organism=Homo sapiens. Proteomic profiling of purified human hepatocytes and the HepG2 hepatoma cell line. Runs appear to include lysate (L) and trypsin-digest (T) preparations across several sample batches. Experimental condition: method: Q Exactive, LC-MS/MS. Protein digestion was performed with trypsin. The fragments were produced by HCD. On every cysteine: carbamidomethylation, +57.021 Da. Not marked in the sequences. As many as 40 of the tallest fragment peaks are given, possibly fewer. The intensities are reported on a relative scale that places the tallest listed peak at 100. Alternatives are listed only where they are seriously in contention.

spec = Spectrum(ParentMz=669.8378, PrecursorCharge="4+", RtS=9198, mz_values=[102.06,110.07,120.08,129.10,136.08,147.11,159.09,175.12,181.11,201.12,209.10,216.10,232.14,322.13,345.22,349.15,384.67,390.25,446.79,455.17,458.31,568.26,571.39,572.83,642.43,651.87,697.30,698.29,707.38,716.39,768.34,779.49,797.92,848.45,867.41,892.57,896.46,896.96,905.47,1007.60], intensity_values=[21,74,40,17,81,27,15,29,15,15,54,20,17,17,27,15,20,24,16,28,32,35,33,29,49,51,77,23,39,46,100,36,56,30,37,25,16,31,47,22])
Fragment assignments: 175.12 [y1]; 232.14 [y2]; 345.22 [y3]; 458.31 [y4]; 571.39 [y5]; 642.43 [y6]; 779.49 [y7]; 390.25 [y7++]; 892.57 [y8]; 446.79 [y8++]; 1007.60 [y9]; 572.83 [y10++]; 651.87 [y12++]; 716.39 [y13++]; 797.92 [y14++]; 848.45 [y15++]; 905.47 [y16++]; 209.10 [b2]; 455.17 [b4]; 568.26 [b5]; 697.30 [b6]; 349.15 [b6++]; 768.34 [b7]; 384.67 [b7++]; 867.41 [b8]; 707.38 [y13-H2O++]; 896.46 [y16-H2O++]; 896.96 [y16-NH3++]; 322.13 [b3-H2O]; 181.11 [a2]; 216.10 [int(NT)]; 102.06 [imm(E)]; 110.07 [imm(H)]; 136.08 [imm(Y)]
Peptide call: HAMN[Deamidated]LEAVNTYEGTHDIHALILGR 99%
Calculated monoisotopic mass: 2675.3126 Da; Matched intensity: 90%; Cleavages seen: 20 of 23; Protein match: Glutaryl-CoA dehydrogenase, mitochondrial (GCDH, Q92947); Residues: 403-426; Species: Homo sapiens; Precursor neutral mass: 2675.322 Da; Residues the ladder does not order: H1-A2, M3-N4, G13-T14